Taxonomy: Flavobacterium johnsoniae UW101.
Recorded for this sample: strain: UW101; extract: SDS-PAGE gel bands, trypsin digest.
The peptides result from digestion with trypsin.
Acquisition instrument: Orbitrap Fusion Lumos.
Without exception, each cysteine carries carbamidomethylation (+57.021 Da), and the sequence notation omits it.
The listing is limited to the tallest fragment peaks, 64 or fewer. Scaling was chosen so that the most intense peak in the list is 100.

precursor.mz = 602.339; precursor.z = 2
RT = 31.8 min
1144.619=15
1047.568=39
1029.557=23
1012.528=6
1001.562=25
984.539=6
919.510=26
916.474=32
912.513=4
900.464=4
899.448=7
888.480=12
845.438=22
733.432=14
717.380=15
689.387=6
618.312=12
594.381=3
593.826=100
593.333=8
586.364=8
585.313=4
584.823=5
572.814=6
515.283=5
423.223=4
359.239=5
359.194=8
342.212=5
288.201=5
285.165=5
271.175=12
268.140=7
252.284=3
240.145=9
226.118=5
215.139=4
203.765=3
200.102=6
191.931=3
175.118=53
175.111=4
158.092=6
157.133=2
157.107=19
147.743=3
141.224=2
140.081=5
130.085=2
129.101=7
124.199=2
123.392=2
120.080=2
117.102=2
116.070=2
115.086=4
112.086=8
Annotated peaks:
m/z 112.086: imm(R-NH3)
m/z 120.080: imm(F)
m/z 157.107: y1-H2O
m/z 158.092: y1-NH3
m/z 175.118: y1
m/z 200.102: int QA
m/z 268.140: b2-NH3
m/z 271.175: y2-NH3
m/z 285.165: b2
m/z 288.201: y2
m/z 342.212: y3-NH3
m/z 359.194: b5²⁺
m/z 359.239: y3
m/z 423.223: b6²⁺
m/z 515.283: b8²⁺
m/z 586.364: y5
m/z 593.333: prec-H2O²⁺
m/z 593.826: prec-NH3²⁺
m/z 618.312: b4
m/z 689.387: a5
m/z 717.380: b5
m/z 733.432: y6
m/z 845.438: b6
m/z 888.480: a7
m/z 899.448: b7-NH3
m/z 916.474: b7
m/z 919.510: y7
m/z 1001.562: a8
m/z 1012.528: b8-NH3
m/z 1029.557: b8
m/z 1047.568: y8
Candidate: RQWFVQAIR [99%]
Chemical formula: C56H86N18O12; Intensity explained: 82%; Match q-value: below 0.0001; From protein: Aminopeptidase N (Fjoh_1551, A5FJN6); Location: 543-551; Species: Flavobacterium johnsoniae; Stretches of unproven order: none